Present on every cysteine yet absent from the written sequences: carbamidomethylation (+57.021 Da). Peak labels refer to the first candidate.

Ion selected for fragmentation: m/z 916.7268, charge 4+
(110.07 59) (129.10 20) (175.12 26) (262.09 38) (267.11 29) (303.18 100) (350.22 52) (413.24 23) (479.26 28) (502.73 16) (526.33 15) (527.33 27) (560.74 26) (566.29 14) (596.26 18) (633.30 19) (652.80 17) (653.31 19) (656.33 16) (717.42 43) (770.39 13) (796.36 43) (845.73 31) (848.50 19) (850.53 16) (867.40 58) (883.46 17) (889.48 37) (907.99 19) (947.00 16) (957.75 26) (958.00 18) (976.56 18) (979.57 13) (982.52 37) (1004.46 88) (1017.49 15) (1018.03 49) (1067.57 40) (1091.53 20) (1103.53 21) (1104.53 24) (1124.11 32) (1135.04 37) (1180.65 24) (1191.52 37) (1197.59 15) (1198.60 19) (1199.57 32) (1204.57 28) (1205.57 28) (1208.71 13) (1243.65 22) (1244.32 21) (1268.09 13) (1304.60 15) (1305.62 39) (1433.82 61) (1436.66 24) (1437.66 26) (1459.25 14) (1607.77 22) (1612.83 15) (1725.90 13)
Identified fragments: no ion series assigned
Suggested sequence: no peptide assigned

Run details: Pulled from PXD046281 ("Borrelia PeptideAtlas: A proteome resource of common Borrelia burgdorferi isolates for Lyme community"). The sample analysed here came from Borreliella burgdorferi. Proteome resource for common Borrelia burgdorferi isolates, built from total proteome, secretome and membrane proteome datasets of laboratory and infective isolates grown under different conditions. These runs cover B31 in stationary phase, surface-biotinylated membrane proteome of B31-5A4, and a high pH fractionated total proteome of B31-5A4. The sample: run type: fraction series; strain: B31-5A4; extract: total proteome, high pH reversed-phase fractionation; fraction: fraction 7.